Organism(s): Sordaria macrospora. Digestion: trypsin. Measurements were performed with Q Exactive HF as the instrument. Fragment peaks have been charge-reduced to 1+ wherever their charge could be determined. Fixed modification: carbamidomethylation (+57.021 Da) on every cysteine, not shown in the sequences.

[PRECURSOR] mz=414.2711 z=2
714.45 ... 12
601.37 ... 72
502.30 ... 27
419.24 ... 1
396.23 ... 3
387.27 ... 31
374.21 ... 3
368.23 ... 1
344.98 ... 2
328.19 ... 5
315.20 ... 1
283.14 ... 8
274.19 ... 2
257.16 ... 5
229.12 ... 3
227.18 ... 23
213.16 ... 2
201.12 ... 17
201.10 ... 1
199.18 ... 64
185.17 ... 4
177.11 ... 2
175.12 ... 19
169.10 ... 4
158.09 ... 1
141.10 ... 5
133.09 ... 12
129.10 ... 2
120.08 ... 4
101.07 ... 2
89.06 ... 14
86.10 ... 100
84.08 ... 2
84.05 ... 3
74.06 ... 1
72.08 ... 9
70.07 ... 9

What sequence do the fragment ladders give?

Precursor m/z 414.2711, charge 2+, neutral mass 826.528 Da.

In the y series, reading runs from the C-terminus and begins at water plus a proton (19.018):
y1 175.12: +156.10 = R
y2 274.19: +99.07 = V
y3 387.27: +113.08 = L/I
y4 502.30: +115.03 = D
y5 601.37: +99.07 = V
y6 714.45: +113.08 = L/I
Beyond the last y ion, up to the whole peptide (MH+): 113.08 = L/I

The peptide comes out as LLVDLVR, calculated mass 826.528 Da. The steps do not tell L from I, so the letters chosen there are not shown by the ladders.

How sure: confident, 99%
Peak annotations: 72.08 is immonium V, 86.10 is immonium L/I, 158.09 is y1-NH3, 175.12 is y1, 185.17 is internal LV-CO, 199.18 is a2, 201.12 is internal DL-CO, 213.16 is internal LV, 227.18 is b2, 229.12 is internal DL, 257.16 is y2-NH3, 274.19 is y2, 328.19 is internal LVD, 387.27 is y3, 502.30 is y4, 601.37 is y5, 714.45 is y6